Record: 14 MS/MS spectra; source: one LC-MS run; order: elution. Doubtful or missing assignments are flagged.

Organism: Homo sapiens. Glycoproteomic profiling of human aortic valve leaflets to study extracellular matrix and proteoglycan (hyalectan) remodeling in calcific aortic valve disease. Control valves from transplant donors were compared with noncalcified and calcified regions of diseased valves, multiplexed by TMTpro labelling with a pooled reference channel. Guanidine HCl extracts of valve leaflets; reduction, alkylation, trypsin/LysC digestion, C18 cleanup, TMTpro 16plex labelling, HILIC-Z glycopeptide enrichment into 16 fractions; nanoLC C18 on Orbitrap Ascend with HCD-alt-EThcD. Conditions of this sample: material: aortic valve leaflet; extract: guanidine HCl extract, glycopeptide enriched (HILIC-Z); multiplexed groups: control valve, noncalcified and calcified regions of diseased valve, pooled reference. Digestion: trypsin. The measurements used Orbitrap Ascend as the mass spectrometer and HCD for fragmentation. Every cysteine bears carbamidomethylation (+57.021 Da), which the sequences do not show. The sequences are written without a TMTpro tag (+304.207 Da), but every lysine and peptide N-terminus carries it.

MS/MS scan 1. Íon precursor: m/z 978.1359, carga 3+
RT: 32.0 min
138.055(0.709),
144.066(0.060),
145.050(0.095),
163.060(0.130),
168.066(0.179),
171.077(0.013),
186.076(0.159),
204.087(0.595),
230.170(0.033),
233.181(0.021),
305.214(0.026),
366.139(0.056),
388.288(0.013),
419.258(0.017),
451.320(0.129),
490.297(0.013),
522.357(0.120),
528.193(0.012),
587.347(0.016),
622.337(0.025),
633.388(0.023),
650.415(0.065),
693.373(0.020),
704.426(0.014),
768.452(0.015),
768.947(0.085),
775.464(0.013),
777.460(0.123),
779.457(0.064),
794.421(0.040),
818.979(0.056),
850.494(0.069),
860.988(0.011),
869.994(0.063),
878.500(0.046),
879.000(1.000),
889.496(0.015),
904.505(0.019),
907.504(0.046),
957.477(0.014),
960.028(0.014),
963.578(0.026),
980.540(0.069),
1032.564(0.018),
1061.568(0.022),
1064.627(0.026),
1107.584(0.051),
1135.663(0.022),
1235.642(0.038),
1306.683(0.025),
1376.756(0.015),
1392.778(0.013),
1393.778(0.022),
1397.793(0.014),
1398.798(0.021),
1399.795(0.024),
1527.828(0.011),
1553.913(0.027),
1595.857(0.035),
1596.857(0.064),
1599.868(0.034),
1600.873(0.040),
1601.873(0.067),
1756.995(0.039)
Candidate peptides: {"N[Glycan:HexNAc2Hex6]ATLAEQAK": "90%"}
Error: +1.1 ppm
Bond coverage: 8 of 8
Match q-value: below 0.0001
Identified fragments: 138.055 -> HexNAc fragment oxonium | 144.066 -> HexNAc fragment oxonium | 168.066 -> HexNAc-2H2O oxonium | 186.076 -> HexNAc-H2O oxonium | 204.087 -> HexNAc oxonium | 305.214 -> whole tag | 366.139 -> HexHexNAc oxonium | 419.258 -> b1 | 451.320 -> y1 | 490.297 -> b2 | 522.357 -> y2 | 528.193 -> Hex2HexNAc oxonium | 633.388 -> y3-17 | 650.415 -> y3 | 704.426 -> b4 | 775.464 -> b5 | 777.460 -> Y0(2+) | 779.457 -> y4 | 850.494 -> y5 | 879.000 -> Y1(2+) | 904.505 -> b6 | 963.578 -> y6 | 980.540 -> Y2(2+) | 1032.564 -> b7 | 1061.568 -> Y3(2+) | 1064.627 -> y7 | 1135.663 -> y8 | 1553.913 -> Y0 | 1756.995 -> Y1

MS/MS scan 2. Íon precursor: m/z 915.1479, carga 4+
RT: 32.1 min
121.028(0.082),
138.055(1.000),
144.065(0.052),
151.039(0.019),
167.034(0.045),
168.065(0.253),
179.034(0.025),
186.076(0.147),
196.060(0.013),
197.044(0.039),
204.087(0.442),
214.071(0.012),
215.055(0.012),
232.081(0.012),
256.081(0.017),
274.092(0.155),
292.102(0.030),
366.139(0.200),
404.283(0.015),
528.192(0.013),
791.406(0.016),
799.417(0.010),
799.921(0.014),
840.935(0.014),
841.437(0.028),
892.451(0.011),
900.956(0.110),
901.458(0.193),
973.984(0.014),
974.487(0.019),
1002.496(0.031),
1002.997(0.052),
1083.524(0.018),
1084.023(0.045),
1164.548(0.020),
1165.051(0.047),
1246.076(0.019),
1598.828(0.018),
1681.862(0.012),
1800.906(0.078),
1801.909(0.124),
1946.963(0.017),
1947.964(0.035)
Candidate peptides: unknown

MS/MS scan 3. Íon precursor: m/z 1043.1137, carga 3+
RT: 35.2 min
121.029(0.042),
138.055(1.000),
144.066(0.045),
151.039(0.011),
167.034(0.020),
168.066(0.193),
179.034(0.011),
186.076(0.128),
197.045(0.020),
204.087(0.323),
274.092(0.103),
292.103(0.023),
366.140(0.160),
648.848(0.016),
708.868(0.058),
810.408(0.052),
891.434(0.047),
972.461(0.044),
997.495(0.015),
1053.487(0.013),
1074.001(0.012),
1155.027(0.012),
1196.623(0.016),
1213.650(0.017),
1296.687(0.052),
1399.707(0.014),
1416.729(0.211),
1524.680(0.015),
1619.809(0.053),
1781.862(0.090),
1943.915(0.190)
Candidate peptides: no peptide assigned

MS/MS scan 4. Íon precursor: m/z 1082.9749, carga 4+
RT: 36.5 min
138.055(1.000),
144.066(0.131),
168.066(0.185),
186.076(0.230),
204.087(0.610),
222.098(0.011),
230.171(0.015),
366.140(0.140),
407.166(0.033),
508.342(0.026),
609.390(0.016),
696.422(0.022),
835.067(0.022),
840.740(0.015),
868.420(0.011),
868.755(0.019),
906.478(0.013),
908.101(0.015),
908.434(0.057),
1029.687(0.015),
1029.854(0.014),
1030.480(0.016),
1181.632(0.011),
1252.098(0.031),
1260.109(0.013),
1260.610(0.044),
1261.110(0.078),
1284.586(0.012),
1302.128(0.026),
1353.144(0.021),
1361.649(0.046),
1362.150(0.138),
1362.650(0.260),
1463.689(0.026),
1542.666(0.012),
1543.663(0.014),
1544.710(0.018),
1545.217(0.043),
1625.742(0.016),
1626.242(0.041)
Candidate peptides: {"CIGRDECWCPANSTGK carrying about 1810 Da of N-glycan of unsettled composition": "90%"}
Identified fragments: 138.055 -> HexNAc fragment oxonium | 144.066 -> HexNAc fragment oxonium | 168.066 -> HexNAc-2H2O oxonium | 186.076 -> HexNAc-H2O oxonium | 204.087 -> HexNAc oxonium | 366.140 -> HexHexNAc oxonium | 508.342 -> y2 | 609.390 -> y3 | 696.422 -> y4 | 906.478 -> b5 | 908.101 -> Y1(3+) | 1260.109 -> Y0(2+) | 1361.649 -> Y1(2+) | 1362.150 -> Y1(2+) 13C | 1362.650 -> Y1(2+) 13C2

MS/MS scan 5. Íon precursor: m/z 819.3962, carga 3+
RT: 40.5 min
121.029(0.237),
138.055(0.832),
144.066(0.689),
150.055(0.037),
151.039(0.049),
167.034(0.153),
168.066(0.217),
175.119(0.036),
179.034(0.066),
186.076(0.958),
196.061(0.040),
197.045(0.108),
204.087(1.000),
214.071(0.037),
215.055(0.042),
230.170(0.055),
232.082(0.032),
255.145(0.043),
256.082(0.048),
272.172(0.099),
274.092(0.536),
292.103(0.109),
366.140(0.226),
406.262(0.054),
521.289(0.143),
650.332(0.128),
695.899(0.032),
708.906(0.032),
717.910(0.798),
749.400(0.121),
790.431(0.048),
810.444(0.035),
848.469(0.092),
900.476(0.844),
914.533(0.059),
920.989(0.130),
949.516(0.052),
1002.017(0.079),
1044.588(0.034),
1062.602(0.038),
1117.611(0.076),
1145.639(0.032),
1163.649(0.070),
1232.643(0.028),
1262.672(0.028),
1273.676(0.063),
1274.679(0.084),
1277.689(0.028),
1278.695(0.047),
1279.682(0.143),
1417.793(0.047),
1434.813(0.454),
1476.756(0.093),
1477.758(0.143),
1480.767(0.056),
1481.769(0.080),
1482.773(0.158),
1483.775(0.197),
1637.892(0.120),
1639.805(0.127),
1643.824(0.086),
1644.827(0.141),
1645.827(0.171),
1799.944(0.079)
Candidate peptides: {"TDEVVTLTPR + O-linked sugar of composition HexNAc2Hex2NeuAc1 (+1021.360 Da) (site open)": "90%"}
Identified fragments: 138.055 -> HexNAc fragment oxonium | 144.066 -> HexNAc fragment oxonium | 168.066 -> HexNAc-2H2O oxonium | 175.119 -> y1 | 186.076 -> HexNAc-H2O oxonium | 204.087 -> HexNAc oxonium | 255.145 -> y2-17 | 272.172 -> y2 | 274.092 -> NeuAc-H2O oxonium | 292.103 -> NeuAc oxonium | 366.140 -> HexHexNAc oxonium | 406.262 -> b1 | 521.289 -> b2 | 650.332 -> b3 | 717.910 -> Y0(2+) | 749.400 -> b4 | 848.469 -> b5 | 914.533 -> y8 | 949.516 -> b6 | 1044.588 -> b7-18 | 1062.602 -> b7 | 1145.639 -> b8-18 | 1163.649 -> b8 | 1434.813 -> Y0 | 1637.892 -> Y1

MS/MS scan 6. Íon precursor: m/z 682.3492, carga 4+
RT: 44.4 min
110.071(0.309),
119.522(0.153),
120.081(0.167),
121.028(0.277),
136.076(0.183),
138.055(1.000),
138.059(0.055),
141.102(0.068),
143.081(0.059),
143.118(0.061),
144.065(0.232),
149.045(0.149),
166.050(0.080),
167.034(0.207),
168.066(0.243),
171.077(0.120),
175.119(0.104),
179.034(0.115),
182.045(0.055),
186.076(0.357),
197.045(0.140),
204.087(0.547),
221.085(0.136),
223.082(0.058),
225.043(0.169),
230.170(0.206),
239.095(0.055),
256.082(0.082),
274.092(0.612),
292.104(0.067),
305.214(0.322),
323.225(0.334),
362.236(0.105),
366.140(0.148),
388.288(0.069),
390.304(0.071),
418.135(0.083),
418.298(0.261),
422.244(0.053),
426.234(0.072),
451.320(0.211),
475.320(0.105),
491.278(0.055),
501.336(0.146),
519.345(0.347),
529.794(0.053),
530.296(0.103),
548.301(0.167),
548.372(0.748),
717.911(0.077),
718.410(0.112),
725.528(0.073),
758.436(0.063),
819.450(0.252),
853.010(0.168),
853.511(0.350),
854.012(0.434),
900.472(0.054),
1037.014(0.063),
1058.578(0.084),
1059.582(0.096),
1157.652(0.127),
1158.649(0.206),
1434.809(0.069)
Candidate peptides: {"ENPLT[Glycan:O-HexNAc2Hex2NeuAc1]QAVPK": "90%"}
Error: +0.4 ppm
Bond coverage: 5 of 9
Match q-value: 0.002
Identified fragments: 138.055 -> HexNAc fragment oxonium | 144.065 -> HexNAc fragment oxonium | 168.066 -> HexNAc-2H2O oxonium | 186.076 -> HexNAc-H2O oxonium | 204.087 -> HexNAc oxonium | 274.092 -> NeuAc-H2O oxonium | 292.104 -> NeuAc oxonium | 305.214 -> whole tag | 366.140 -> HexHexNAc oxonium | 426.234 -> internal-NPLT | 451.320 -> y1 | 548.301 -> b2 | 548.372 -> y2 | 758.436 -> b4 | 853.010 -> Y0(2+) | 1058.578 -> b7 | 1059.582 -> b7 13C | 1157.652 -> b8

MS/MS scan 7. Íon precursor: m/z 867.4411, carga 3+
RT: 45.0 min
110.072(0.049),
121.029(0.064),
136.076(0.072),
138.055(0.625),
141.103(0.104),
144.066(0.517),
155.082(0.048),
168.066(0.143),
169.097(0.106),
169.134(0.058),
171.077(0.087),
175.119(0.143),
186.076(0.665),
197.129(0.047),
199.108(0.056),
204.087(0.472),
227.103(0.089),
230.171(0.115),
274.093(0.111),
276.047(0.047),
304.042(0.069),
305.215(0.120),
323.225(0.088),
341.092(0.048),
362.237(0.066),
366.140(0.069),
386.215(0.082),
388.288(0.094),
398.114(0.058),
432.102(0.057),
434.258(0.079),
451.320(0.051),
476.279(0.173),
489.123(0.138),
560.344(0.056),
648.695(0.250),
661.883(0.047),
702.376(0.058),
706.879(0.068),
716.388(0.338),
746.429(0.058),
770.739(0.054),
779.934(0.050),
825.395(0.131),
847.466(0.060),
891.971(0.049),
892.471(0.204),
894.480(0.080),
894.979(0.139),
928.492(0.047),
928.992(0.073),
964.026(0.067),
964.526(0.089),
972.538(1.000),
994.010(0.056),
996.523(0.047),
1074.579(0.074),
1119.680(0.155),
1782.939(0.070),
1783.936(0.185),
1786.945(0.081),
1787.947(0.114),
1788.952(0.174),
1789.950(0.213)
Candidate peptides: {"EFEDSTLKPNR + O-linked sugar of composition HexNAc1Hex1NeuAc1 (+656.228 Da) (site open)": "90%"}
Identified fragments: 138.055 -> HexNAc fragment oxonium | 144.066 -> HexNAc fragment oxonium | 168.066 -> HexNAc-2H2O oxonium | 175.119 -> y1 | 186.076 -> HexNAc-H2O oxonium | 204.087 -> HexNAc oxonium | 274.093 -> NeuAc-H2O oxonium | 305.215 -> whole tag | 366.140 -> HexHexNAc oxonium | 386.215 -> y3 | 434.258 -> b1 | 560.344 -> y7(2+) | 648.695 -> Y0(3+) | 716.388 -> Y1(3+) | 779.934 -> b8(2+) | 825.395 -> b4 | 972.538 -> Y0(2+) | 1119.680 -> y7

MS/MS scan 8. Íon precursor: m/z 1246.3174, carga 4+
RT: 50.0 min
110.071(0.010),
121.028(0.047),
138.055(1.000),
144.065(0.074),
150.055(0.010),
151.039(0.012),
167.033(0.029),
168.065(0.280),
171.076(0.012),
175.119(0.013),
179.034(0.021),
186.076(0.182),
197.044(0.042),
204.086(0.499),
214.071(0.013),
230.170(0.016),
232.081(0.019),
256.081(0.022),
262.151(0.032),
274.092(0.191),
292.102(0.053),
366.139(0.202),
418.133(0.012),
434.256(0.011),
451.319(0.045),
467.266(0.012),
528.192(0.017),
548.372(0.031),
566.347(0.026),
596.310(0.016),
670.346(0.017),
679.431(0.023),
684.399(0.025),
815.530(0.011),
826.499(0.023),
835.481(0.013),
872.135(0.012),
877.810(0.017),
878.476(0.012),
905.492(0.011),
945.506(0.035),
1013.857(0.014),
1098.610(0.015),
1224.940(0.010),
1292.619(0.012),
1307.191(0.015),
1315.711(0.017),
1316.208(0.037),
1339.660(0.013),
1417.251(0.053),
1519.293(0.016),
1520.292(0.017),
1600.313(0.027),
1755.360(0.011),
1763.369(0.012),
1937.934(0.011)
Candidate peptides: {"ELHHLQEQNVSNAFLDK plus an N-glycan near 2352 Da; its composition is open": "90%"}
Identified fragments: 110.071 -> immonium H | 138.055 -> HexNAc fragment oxonium | 144.065 -> HexNAc fragment oxonium | 168.065 -> HexNAc-2H2O oxonium | 186.076 -> HexNAc-H2O oxonium | 204.086 -> HexNAc oxonium | 274.092 -> NeuAc-H2O oxonium | 292.102 -> NeuAc oxonium | 366.139 -> HexHexNAc oxonium | 434.256 -> b1 | 451.319 -> y1 | 528.192 -> Hex2HexNAc oxonium | 566.347 -> y2 | 679.431 -> y3 | 684.399 -> b3 | 826.499 -> y4 | 905.492 -> y13(2+) | 1098.610 -> y7 | 1315.711 -> Y0(2+) | 1316.208 -> Y0(2+) 13C | 1417.251 -> Y1(2+)

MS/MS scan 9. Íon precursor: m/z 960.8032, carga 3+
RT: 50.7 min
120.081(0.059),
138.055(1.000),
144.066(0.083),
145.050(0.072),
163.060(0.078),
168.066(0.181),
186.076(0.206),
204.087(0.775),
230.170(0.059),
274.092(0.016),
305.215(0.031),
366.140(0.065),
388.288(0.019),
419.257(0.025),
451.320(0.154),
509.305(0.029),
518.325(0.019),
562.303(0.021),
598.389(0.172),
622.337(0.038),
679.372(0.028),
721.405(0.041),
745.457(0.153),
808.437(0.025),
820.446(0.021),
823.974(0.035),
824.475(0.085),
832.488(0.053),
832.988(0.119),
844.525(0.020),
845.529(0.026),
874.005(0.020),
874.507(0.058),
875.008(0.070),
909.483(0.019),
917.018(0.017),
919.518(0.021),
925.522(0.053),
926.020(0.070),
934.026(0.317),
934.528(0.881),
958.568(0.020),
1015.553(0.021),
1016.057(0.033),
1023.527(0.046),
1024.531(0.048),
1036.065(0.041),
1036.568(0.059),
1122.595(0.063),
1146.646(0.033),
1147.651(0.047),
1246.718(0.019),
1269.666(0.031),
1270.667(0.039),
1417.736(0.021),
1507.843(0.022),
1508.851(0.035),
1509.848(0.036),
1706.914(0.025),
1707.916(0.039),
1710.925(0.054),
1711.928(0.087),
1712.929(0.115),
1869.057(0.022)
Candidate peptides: {"N[Glycan:HexNAc2Hex5]VSTNVFFK": "90%"}
Error: +2.0 ppm
Bond coverage: 7 of 8
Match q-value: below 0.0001
Identified fragments: 120.081 -> immonium F | 138.055 -> HexNAc fragment oxonium | 144.066 -> HexNAc fragment oxonium | 168.066 -> HexNAc-2H2O oxonium | 186.076 -> HexNAc-H2O oxonium | 204.087 -> HexNAc oxonium | 305.215 -> whole tag | 366.140 -> HexHexNAc oxonium | 419.257 -> b1 | 451.320 -> y1 | 518.325 -> b2 | 598.389 -> y2 | 745.457 -> y3 | 820.446 -> b5 | 832.488 -> Y0(2+) | 844.525 -> y4 | 919.518 -> b6 | 934.026 -> Y1(2+) | 958.568 -> y5 | 1146.646 -> y7 | 1147.651 -> y7 13C

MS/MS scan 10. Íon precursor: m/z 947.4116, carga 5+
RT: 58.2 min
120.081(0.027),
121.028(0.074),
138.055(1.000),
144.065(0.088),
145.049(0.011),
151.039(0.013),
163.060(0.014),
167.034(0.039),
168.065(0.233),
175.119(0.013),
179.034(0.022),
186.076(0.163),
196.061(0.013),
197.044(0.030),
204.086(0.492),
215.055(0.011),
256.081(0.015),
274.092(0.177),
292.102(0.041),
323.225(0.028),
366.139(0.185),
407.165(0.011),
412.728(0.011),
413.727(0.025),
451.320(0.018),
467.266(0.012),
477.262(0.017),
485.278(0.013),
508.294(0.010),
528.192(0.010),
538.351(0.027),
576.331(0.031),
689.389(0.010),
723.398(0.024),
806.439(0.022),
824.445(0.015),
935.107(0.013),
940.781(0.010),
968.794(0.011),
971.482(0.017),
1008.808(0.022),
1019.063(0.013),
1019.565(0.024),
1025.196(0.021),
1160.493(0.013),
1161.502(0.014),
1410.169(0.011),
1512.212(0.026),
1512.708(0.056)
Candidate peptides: no peptide assigned

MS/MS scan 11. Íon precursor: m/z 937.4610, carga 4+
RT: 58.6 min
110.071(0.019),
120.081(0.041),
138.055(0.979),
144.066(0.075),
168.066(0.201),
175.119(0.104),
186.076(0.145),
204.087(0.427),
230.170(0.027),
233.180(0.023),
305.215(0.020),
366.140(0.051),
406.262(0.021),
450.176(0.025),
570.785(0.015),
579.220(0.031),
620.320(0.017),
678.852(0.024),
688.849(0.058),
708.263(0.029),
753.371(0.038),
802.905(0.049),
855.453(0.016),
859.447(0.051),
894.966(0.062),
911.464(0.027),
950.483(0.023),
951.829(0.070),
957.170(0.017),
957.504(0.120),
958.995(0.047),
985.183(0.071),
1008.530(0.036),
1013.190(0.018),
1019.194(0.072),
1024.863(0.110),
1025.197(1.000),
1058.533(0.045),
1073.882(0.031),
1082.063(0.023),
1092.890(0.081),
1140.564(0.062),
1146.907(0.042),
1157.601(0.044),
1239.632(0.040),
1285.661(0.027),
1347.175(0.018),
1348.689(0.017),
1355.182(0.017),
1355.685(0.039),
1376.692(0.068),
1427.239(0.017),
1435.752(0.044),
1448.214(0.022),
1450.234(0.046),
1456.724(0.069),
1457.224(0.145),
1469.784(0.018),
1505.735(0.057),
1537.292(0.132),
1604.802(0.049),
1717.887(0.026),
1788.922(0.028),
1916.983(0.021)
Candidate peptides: {"TN[Glycan:HexNAc2Hex2Fuc1]STFVQALVEHVKEECDR": "90%"}
Error: +1.0 ppm
Bond coverage: 15 of 18
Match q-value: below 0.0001
Identified fragments: 110.071 -> immonium H | 120.081 -> immonium F | 138.055 -> HexNAc fragment oxonium | 144.066 -> HexNAc fragment oxonium | 168.066 -> HexNAc-2H2O oxonium | 175.119 -> y1 | 186.076 -> HexNAc-H2O oxonium | 204.087 -> HexNAc oxonium | 305.215 -> whole tag | 366.140 -> HexHexNAc oxonium | 406.262 -> b1 | 450.176 -> y3 | 570.785 -> y6(2+) | 579.220 -> y4 | 620.320 -> y7(2+) | 688.849 -> y8(2+) | 708.263 -> y5 | 753.371 -> y9(2+) | 802.905 -> y10(2+) | 855.453 -> b5 | 859.447 -> y11(2+) | 894.966 -> y12(2+) | 950.483 -> y13-17(2+) | 957.504 -> Y0(3+) | 958.995 -> y13(2+) | 1008.530 -> y14(2+) | 1025.197 -> Y1(3+) | 1073.882 -> Y1+Fuc(3+) | 1082.063 -> y15(2+) | 1092.890 -> Y2(3+) | 1140.564 -> y6 | 1146.907 -> Y3(3+) | 1239.632 -> y7 | 1348.689 -> b18(2+) | 1376.692 -> y8 | 1435.752 -> Y0(2+) | 1505.735 -> y9 | 1537.292 -> Y1(2+) | 1604.802 -> y10 | 1717.887 -> y11 | 1788.922 -> y12 | 1916.983 -> y13

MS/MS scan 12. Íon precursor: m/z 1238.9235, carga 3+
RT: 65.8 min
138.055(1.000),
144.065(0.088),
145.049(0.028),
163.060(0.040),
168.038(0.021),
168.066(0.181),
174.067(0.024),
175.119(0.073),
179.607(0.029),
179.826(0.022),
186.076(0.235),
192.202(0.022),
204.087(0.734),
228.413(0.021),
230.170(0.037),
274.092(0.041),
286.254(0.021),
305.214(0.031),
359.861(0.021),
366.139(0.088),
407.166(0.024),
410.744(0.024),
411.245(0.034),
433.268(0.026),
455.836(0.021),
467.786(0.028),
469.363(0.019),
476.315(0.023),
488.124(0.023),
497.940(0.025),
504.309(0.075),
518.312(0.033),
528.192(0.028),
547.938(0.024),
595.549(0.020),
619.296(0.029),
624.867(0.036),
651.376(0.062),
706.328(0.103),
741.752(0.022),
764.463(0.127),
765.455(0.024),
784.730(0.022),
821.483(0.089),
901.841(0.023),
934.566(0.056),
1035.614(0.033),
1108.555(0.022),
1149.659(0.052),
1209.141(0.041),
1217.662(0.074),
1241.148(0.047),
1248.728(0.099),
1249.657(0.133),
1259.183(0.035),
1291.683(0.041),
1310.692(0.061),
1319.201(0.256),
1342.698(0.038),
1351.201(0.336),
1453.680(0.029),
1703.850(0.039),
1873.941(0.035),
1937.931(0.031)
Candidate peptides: {"AGAFLGLTNVAVM[Oxidation]N[Glycan:HexNAc2Hex5]LSGNCLR": "90%"}
Error: +4.1 ppm
Bond coverage: 12 of 20
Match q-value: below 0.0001
Identified fragments: 138.055 -> HexNAc fragment oxonium | 144.065 -> HexNAc fragment oxonium | 168.066 -> HexNAc-2H2O oxonium | 175.119 -> y1 | 186.076 -> HexNAc-H2O oxonium | 204.087 -> HexNAc oxonium | 305.214 -> whole tag | 366.139 -> HexHexNAc oxonium | 433.268 -> b2 | 476.315 -> a3 | 504.309 -> b3 | 528.192 -> Hex2HexNAc oxonium | 619.296 -> y5 | 651.376 -> b4 | 706.328 -> y6 | 764.463 -> b5 | 821.483 -> b6 | 934.566 -> b7 | 1035.614 -> b8 | 1149.659 -> b9 | 1248.728 -> b10 | 1249.657 -> Y0(2+) | 1351.201 -> Y1(2+)

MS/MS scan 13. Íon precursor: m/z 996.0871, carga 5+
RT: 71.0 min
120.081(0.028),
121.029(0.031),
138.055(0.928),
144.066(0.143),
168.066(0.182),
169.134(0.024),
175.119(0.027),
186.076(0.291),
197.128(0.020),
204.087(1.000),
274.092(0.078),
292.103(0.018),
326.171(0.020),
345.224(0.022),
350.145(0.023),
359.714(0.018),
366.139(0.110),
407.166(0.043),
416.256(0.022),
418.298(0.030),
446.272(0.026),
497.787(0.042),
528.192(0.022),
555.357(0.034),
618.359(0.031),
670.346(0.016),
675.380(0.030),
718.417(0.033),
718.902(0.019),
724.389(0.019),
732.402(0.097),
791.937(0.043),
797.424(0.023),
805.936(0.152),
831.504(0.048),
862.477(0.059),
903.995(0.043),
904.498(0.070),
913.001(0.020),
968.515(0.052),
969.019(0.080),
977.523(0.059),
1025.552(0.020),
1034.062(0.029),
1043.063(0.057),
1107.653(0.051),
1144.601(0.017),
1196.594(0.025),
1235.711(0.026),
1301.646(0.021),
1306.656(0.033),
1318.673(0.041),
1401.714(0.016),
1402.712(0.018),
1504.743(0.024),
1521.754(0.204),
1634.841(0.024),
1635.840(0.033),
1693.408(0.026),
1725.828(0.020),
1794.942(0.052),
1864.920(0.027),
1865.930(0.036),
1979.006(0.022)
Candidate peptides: {"NFRNVDSNLANLIM[Oxidation]NEIVDN[Glycan:HexNAc4Hex3NeuAc1]GTAVK with an M+1 precursor": "90%"}
Bond coverage: 5 of 24
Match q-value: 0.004
Identified fragments: 120.081 -> immonium F | 138.055 -> HexNAc fragment oxonium | 144.066 -> HexNAc fragment oxonium | 168.066 -> HexNAc-2H2O oxonium | 186.076 -> HexNAc-H2O oxonium | 204.087 -> HexNAc oxonium | 274.092 -> NeuAc-H2O oxonium | 292.103 -> NeuAc oxonium | 366.139 -> HexHexNAc oxonium | 528.192 -> Hex2HexNAc oxonium | 675.380 -> y10(2+) | 732.402 -> y11(2+) | 797.424 -> y12-17(2+) | 805.936 -> y12(2+) | 862.477 -> y13(2+) | 1107.653 -> y8 | 1318.673 -> Y3(3+) | 1693.408 -> Y0(2+) | 1794.942 -> Y1(2+)

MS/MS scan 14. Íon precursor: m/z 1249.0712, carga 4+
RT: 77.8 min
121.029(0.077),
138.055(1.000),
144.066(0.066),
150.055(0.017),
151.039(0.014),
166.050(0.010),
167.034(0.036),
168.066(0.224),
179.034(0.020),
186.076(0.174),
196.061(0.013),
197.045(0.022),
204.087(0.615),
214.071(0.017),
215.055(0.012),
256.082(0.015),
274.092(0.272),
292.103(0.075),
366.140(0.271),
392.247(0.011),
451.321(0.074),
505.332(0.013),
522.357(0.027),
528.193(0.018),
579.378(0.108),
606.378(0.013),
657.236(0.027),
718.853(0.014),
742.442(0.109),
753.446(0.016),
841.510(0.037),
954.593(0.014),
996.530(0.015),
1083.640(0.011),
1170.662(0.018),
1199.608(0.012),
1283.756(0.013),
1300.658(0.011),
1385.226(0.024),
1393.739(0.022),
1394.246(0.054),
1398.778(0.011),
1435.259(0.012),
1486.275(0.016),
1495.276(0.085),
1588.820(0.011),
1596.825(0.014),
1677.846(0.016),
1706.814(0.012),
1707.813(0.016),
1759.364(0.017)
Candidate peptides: {"SLTFN[Glycan:HexNAc4Hex5NeuAc2]ETYQDISELVYGAK with an M+2 precursor": "90%"}
Bond coverage: 15 of 18
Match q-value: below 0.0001
Identified fragments: 138.055 -> HexNAc fragment oxonium | 144.066 -> HexNAc fragment oxonium | 168.066 -> HexNAc-2H2O oxonium | 186.076 -> HexNAc-H2O oxonium | 204.087 -> HexNAc oxonium | 274.092 -> NeuAc-H2O oxonium | 292.103 -> NeuAc oxonium | 366.140 -> HexHexNAc oxonium | 392.247 -> b1 | 451.321 -> y1 | 505.332 -> b2 | 522.357 -> y2 | 528.193 -> Hex2HexNAc oxonium | 579.378 -> y3 | 606.378 -> b3 | 657.236 -> HexHexNAcNeuAc oxonium | 742.442 -> y4 | 753.446 -> b4 | 841.510 -> y5 | 954.593 -> y6 | 996.530 -> b6 | 1083.640 -> y7 | 1170.662 -> y8 | 1283.756 -> y9 | 1393.739 -> Y0(2+) | 1394.246 -> Y0(2+) 13C | 1398.778 -> y10 | 1495.276 -> Y1(2+) | 1596.825 -> Y2(2+) | 1677.846 -> Y3(2+)